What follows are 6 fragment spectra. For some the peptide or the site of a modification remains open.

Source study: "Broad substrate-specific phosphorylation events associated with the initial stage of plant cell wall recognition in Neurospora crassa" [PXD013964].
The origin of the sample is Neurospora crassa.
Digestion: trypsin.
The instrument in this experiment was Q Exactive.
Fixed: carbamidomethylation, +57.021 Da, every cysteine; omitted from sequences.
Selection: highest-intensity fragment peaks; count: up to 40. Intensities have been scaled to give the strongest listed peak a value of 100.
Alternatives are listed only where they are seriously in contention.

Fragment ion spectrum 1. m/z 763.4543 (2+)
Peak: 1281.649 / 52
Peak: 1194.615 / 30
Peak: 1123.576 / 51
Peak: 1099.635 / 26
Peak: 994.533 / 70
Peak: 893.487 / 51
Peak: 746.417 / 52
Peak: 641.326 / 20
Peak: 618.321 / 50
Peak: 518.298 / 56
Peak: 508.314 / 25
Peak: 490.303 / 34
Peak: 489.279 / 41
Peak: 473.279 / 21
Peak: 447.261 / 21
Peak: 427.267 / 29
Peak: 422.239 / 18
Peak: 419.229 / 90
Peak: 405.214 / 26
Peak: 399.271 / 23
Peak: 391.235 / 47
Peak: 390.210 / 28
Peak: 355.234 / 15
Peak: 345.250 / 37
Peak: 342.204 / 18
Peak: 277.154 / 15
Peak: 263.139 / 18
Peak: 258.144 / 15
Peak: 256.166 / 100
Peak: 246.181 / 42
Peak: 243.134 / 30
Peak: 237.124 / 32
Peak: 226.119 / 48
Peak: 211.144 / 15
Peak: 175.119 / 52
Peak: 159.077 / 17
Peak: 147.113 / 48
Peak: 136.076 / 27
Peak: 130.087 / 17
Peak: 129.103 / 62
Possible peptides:
1) KGGLAPAKVDELTVK (confidence 60%)
Assignments: 129.10 [y1-18]; 130.09 [y1-17]; 147.11 [y1]; 226.12 [b3-17]; 246.18 [y2]; 399.27 [a5]; 427.27 [b5]; 1099.64 [y10]

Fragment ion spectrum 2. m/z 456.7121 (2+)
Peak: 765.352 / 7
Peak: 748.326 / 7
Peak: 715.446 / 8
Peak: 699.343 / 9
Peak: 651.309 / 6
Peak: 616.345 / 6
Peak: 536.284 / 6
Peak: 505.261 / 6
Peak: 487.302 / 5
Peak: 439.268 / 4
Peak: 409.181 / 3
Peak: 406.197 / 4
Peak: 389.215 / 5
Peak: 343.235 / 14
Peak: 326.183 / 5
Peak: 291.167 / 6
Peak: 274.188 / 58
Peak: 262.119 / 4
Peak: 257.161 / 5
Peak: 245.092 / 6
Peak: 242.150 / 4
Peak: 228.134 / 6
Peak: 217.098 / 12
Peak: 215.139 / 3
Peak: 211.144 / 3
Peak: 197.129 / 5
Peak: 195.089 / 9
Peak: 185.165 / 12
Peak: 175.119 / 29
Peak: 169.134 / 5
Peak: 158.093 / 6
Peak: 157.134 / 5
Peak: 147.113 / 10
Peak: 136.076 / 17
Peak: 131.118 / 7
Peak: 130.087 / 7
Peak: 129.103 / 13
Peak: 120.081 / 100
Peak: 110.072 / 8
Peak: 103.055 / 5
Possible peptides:
1) FNDFDVR (confidence 99%)
Chemical formula: C41H57N11O13
Explained intensity: 54%
Source protein: Casein kinase II subunit alpha (cka, Q8TG13)
Position in protein: 121-127
Assignments: 120.08 [imm(F)]; 158.09 [y1-17]; 175.12 [y1]; 245.09 [b2-17]; 257.16 [y2-17]; 262.12 [b2]; 274.19 [y2]; 389.22 [y3]; 536.28 [y4]; 651.31 [y5]; 748.33 [y6-17]; 765.35 [y6]

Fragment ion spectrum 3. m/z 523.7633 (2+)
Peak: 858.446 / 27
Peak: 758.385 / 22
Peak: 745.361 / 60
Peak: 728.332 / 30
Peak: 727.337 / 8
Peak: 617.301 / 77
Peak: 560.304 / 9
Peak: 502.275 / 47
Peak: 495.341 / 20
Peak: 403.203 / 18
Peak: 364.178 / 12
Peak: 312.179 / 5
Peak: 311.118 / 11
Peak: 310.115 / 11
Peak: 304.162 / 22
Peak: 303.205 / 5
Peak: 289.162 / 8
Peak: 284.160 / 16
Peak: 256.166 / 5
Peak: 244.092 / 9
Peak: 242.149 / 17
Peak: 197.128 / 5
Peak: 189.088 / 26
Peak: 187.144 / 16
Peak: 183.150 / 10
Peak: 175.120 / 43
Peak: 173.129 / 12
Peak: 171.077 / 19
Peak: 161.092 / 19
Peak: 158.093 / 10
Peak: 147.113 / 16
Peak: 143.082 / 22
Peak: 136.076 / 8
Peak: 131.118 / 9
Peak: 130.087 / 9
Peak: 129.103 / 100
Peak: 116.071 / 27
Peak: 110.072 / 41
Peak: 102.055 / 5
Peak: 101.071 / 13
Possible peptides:
1) STLQDVNNR (confidence 99%)
Chemical formula: C41H71N15O17
Explained intensity: 53%
Source protein: V-type proton ATPase subunit a (vph-1, Q01290)
Position in protein: 356-364
Assignments: 101.07 [imm(Q)]; 158.09 [y1-17]; 161.09 [a2]; 171.08 [b2-18]; 175.12 [y1]; 189.09 [b2]; 242.15 [internal-LQ]; 244.09 [internal-QD]; 284.16 [b3-18]; 289.16 [y2]; 364.18 [y6-18^2+]; 403.20 [y3]; 502.28 [y4]; 617.30 [y5]; 728.33 [y6-17]; 745.36 [y6]; 858.45 [y7]

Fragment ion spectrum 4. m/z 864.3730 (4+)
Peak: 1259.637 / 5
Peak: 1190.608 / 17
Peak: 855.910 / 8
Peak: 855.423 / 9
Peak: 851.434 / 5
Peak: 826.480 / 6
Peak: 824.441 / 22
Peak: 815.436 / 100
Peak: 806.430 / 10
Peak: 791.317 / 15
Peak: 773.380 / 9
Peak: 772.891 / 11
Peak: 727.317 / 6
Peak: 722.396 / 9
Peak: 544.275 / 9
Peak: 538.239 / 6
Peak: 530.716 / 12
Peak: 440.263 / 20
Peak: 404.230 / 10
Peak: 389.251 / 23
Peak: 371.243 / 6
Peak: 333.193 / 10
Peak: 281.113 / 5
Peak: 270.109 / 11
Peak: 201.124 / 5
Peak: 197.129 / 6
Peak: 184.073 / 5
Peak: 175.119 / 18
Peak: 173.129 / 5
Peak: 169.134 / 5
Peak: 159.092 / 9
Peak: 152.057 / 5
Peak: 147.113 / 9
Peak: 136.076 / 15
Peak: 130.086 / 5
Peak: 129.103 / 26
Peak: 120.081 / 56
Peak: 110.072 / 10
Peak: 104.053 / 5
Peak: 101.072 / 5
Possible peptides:
1) DRTGM(ox)MT(ph)PGDFASLQESHEGLSTEDYVAWK (confidence 25%)
2) DRTGMM(ox)T(ph)PGDFASLQESHEGLSTEDYVAWK (confidence 25%)
Assignments (best match): 101.07 [imm(Q)]; 104.05 [imm(M)]; 110.07 [imm(H)]; 120.08 [imm(F)]; 129.10 [y1-18]; 130.09 [y1-17]; 136.08 [imm(Y)]; 147.11 [y1]; 159.09 [imm(W)]; 270.11 [internal-PGD]; 333.19 [y2]; 404.23 [y3]; 530.72 [b10-98^2+]; 791.32 [b7-98]

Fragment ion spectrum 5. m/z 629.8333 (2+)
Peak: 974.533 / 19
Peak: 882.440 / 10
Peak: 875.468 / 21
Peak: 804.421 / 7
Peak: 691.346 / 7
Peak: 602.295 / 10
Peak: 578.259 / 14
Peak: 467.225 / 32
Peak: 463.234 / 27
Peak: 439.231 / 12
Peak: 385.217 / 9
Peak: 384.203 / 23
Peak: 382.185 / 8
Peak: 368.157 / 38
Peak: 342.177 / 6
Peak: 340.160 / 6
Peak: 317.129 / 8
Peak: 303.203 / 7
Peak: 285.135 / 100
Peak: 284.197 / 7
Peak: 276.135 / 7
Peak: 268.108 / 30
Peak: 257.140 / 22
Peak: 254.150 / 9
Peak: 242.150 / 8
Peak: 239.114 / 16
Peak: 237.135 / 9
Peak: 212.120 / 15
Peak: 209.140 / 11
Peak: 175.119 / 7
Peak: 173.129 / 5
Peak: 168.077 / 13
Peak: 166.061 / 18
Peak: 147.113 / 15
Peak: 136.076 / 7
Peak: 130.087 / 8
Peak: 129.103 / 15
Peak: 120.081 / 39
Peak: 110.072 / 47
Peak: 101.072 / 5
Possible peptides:
1) FHVALIDCGVK (confidence 99%)
Chemical formula: C57H91N15O15S
Explained intensity: 59%
Source protein: Carbamoyl phosphate synthase arginine-specific small chain (arg-2, P22572)
Position in protein: 232-242
Assignments: 110.07 [imm(H)]; 120.08 [imm(F)]; 129.10 [y1-18]; 130.09 [y1-17]; 147.11 [y1]; 209.14 [internal-HV-28]; 237.14 [internal-HV]; 257.14 [a2]; 284.20 [internal-VAL]; 285.14 [b2]; 303.20 [y3]; 317.13 [internal-CGV]; 384.20 [b3]; 463.23 [y4]; 578.26 [y5]; 691.35 [y6]; 875.47 [y8]; 974.53 [y9]

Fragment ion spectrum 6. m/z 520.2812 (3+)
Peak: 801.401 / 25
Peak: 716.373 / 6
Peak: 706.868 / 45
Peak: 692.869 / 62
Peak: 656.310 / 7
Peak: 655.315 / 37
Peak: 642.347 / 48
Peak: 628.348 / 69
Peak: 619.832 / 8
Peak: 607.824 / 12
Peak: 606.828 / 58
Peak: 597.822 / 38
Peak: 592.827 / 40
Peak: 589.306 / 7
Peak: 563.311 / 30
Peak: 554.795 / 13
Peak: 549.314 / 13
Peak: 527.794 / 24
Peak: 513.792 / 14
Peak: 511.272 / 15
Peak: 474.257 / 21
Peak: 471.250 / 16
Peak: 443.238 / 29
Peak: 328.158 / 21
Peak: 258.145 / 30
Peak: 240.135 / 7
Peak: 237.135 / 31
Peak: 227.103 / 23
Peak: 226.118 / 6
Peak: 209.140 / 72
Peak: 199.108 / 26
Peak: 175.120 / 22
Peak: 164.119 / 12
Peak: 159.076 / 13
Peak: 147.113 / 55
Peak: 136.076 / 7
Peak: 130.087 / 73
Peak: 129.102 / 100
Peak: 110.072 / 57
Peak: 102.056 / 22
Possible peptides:
1) RQSRPQSTIASAEK (confidence 90%)
Chemical formula: C63H111N23O23
Explained intensity: 53%
Source protein: NTF2 and RRM domain-containing protein (NCU07574, Q7S118)
Position in protein: 376-389
Assignments: 102.06 [imm(E)]; 129.10 [y1-18]; 130.09 [y1-17]; 147.11 [y1]; 159.08 [internal-AS]; 226.12 [internal-PQ]; 258.15 [y2-18]; 471.25 [b8^2+]; 511.27 [b4-17]; 527.79 [b9^2+]; 554.80 [b10-17^2+]; 563.31 [b10^2+]; 597.82 [b11-18^2+]; 606.83 [b11^2+]; 642.35 [b12^2+]; 692.87 [y13-18^2+]; 706.87 [b13^2+]